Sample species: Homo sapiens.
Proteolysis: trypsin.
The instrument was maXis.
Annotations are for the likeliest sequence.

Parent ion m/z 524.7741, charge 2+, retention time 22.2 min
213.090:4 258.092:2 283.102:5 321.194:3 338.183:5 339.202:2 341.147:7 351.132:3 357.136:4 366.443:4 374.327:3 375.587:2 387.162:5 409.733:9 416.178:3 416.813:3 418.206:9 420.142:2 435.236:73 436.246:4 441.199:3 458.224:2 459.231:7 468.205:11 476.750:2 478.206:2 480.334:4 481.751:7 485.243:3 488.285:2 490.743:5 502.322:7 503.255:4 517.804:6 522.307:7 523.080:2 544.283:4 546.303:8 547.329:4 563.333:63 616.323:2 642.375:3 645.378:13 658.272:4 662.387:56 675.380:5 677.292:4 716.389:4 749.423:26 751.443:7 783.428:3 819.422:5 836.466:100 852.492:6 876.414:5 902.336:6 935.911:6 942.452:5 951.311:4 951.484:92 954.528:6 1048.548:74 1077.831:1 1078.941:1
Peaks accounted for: 338.183 = y2 | 435.236 = y3 | 563.333 = y4 | 662.387 = y5 | 749.423 = y6 | 836.466 = y7 | 951.484 = y8 | 213.090 = b2 | 418.206 = y3-NH3 | 546.303 = y4-NH3 | 645.378 = y5-NH3 | 819.422 = y7-NH3 | 409.733 = y7-H2O^2 | 468.205 = b5-H2O | 1048.548 = prec | 488.285 = VKPY internal
Match: PDSSVKPYR
Conf.: confident
Elemental formula: C46H73N13O15 | Monoisotopic mass: 1047.5349 Da | Error: -1.2 ppm | Bond coverage: 7 of 8 | Source protein: Fibrinogen beta chain (FGB, P02675) | Position in protein: 259-267 | Measured neutral mass: 1047.534 Da | Specificity: one end was not made by the enzyme